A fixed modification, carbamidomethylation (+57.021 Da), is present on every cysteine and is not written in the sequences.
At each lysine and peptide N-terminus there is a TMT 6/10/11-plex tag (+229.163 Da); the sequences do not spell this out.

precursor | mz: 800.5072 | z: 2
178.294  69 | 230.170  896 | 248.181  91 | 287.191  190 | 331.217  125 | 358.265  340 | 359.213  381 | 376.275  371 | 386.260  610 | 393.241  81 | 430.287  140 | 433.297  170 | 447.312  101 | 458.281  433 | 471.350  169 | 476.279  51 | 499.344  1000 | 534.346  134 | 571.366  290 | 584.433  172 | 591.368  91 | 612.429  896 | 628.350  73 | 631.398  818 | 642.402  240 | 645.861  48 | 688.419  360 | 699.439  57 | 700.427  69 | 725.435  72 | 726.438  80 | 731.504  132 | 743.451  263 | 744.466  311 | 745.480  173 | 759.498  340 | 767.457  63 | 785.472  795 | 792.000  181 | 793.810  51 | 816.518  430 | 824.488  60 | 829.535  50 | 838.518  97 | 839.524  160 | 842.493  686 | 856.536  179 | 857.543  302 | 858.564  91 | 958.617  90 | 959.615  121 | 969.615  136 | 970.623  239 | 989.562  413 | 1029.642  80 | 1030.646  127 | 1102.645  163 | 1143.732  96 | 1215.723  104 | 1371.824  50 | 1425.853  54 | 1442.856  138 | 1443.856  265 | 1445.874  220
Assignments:
m/z 230.170: whole tag
m/z 331.217: a1
m/z 358.265: y1-18
m/z 359.213: b1
m/z 376.275: y1
m/z 430.287: a2
m/z 447.312: y2
m/z 458.281: b2
m/z 534.346: y3
m/z 571.366: b3
m/z 631.398: y4
m/z 642.402: b4
m/z 725.435: b5-18
m/z 743.451: b5
m/z 792.000: parent-17(2+)
m/z 838.518: b6-18
m/z 856.536: b6
m/z 958.617: y7
m/z 969.615: b7
m/z 1029.642: y8
Potential peptides:
  EVIATLLPSAK (0.99)
Calculated mass: 1599.0013 Da; Intensity explained: 35%; Backbone bonds with an ion: 10 of 10; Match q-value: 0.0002; Protein match: Motile sperm domain-containing protein 1 (Mospd1, Q8VEL0); Residues: 112-122; Organism: Mus musculus; Order taken from the database: none
Apparently also in the isolation window: GVLLFGPPGTGK (2+), giving b2 386.260, y2 433.297, b3 499.344, y4 591.368, b4 612.429, y5 688.419, b5 759.498, y6 785.472, b6 816.518, y7 842.493, y8 989.562, y9 1102.645, y10 1215.723

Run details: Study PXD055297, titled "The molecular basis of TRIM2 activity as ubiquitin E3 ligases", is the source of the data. The study covers Homo sapiens and Mus musculus. Proteins were cut into peptides with trypsin. Fragmented by HCD.